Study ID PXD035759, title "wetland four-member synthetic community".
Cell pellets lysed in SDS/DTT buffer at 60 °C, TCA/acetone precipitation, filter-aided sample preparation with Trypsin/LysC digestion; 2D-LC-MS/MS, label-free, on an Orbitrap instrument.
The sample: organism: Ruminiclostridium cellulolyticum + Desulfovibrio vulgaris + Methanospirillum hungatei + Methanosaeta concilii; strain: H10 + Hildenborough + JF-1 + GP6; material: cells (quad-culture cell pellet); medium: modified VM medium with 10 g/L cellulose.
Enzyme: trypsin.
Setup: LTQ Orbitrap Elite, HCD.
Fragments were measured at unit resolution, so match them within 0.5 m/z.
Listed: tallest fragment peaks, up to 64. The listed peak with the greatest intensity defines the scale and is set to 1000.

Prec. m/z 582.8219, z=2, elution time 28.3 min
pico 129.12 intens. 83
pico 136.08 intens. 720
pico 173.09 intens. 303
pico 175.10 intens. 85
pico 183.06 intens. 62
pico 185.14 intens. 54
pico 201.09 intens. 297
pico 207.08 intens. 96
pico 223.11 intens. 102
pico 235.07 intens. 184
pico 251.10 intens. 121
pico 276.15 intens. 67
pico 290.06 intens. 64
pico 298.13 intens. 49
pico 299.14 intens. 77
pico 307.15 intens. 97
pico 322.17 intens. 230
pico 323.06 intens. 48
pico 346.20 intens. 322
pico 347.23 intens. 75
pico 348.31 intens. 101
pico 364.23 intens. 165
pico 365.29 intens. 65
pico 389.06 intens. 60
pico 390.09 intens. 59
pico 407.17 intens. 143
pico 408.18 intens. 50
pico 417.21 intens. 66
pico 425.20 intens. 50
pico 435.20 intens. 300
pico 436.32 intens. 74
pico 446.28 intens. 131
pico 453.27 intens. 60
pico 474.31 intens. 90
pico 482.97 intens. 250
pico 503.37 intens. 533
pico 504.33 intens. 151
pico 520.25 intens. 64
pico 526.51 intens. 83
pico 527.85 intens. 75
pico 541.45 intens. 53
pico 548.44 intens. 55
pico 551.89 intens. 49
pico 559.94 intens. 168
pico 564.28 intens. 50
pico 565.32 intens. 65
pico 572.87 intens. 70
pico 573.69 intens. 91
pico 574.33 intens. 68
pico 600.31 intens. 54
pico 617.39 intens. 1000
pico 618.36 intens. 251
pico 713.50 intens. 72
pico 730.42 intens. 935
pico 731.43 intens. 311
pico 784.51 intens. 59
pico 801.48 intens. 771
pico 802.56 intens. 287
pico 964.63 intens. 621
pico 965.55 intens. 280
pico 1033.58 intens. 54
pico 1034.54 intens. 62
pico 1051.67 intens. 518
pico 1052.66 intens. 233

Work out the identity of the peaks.
175.10 -> y1+ +R, 276.15 -> y2+ +T, 446.28 -> y4+ +GL, 503.37 -> y5+ +G, 617.39 -> y6+ +N, 730.42 -> y7+ +L, 801.48 -> y8+ +A, 964.63 -> y9+ +Y, 482.97 -> y9++, 1051.67 -> y10+ +S, 526.51 -> y10++, 201.09 -> b2+ +IS, 364.23 -> b3+ +Y, 435.20 -> b4+ +A, 548.44 -> b5+ +L, 600.31 -> y6-NH3+, 713.50 -> y7-NH3+, 784.51 -> y8-NH3+, 1033.58 -> y10-H2O+, 1034.54 -> y10-NH3+, 183.06 -> b2-H2O+, 346.20 -> b3-H2O+, 417.21 -> b4-H2O+, 173.09 -> a2+, 407.17 -> a4+, 573.69 -> parent-H2O++, 136.08 -> imm Y, 436.32 -> b4+ 13C, 504.33 -> y5+ 13C, 618.36 -> y6+ 13C, 731.43 -> y7+ 13C, 802.56 -> y8+ 13C, 965.55 -> y9+ 13C, 1052.66 -> y10+ 13C

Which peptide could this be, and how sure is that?
* ISYALNGGLTR | very high, 99%

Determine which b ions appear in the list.
b2, b3, b4 and b5.

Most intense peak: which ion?
m/z 617.39 is labelled y6+, which refers to the last 6 residues (NGGLTR), charge 1+.

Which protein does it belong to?
Diadenylate cyclase (dacA, B8I0I3, Ruminiclostridium cellulolyticum), residues 266 to 276.